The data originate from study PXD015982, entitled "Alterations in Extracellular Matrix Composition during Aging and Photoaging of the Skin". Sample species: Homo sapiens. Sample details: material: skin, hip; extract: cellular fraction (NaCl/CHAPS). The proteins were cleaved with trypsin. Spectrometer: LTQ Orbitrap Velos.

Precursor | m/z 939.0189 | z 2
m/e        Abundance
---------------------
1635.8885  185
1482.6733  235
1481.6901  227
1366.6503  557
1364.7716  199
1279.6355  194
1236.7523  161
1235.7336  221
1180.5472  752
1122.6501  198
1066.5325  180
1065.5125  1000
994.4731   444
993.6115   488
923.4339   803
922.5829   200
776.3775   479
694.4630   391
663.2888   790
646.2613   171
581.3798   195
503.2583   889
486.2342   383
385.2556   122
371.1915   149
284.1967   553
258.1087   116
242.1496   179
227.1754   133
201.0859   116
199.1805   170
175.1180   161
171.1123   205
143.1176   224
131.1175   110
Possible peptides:
1. LQEAAELEAVELPVPIR (99%)
Mods: none
Monoisotopic mass: 1876.0306 Da
Error: -3.9 ppm
Share of listed intensity explained: 25%
Bond coverage: 11 of 16
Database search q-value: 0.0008
Species: Homo sapiens
Observed mass: 1876.023 Da
Peak assignments: 175.12 (y1) | 242.15 (b2) | 371.19 (b3) | 385.26 (y3) | 581.38 (y5) | 694.46 (y6) | 922.58 (y8) | 993.61 (y9) | 1122.65 (y10) | 1235.73 (y11) | 1279.64 (b12-NH3) | 1364.77 (y12) | 1635.89 (y15)